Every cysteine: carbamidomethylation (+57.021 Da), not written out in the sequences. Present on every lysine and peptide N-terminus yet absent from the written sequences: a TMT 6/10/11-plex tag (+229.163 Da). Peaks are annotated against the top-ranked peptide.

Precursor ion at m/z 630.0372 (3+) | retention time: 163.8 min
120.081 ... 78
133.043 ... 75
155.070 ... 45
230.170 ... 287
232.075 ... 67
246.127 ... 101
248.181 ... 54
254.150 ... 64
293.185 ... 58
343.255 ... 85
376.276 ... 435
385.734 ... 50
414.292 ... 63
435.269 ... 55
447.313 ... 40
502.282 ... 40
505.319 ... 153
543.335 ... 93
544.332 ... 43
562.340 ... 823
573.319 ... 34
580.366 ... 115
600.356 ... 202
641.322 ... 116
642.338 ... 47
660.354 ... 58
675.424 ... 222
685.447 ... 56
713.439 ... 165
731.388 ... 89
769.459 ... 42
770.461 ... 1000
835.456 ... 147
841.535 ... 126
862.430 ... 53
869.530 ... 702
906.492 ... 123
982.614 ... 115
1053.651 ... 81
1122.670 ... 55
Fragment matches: 376.276 y1+ +K; 505.319 y2+ +E; 562.340 y3+ +G; 675.424 y4+ +I; 835.456 y5+ +C; 906.492 y6+ +A; 343.255 b1+ +L; 414.292 b2+ +A; 543.335 b3+ +E; 600.356 b4+ +G; 713.439 b5+ +L; 770.461 b6+ +G; 869.530 b7+ +V; 982.614 b8+ +I; 1053.651 b9+ +A; 544.332 y3-H2O+; 685.447 a5+; 841.535 a7+; 232.075 int AC; 133.043 immonium C(cam); 230.170 whole tag
Putative peptide: LAEGLGVIACIGEK (0.99)
PTMs: only the fixed ones; Elemental formula: C78[13C]8H148N18[15N]2O24S; Mass error: -0.4 ppm; Intensity explained: 81%; Bonds covered: 13 of 13; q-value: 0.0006; Protein's organism: Homo sapiens; Precursor neutral mass: 1887.090 Da; Peptide ends: one end was not made by the enzyme; Residues the ladder does not order: none

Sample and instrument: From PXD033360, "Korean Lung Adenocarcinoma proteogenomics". The biological material was derived from Homo sapiens. Sample conditions: material: lung tissue; clinical group: never-smoker lung adenocarcinoma without EGFR or ALK alteration; extract: tryptic peptides, high-pH reversed-phase fraction, global proteome; fraction: 10. Proteolytic enzyme: trypsin. Peptides were fragmented with HCD and the spectra were recorded on Q Exactive.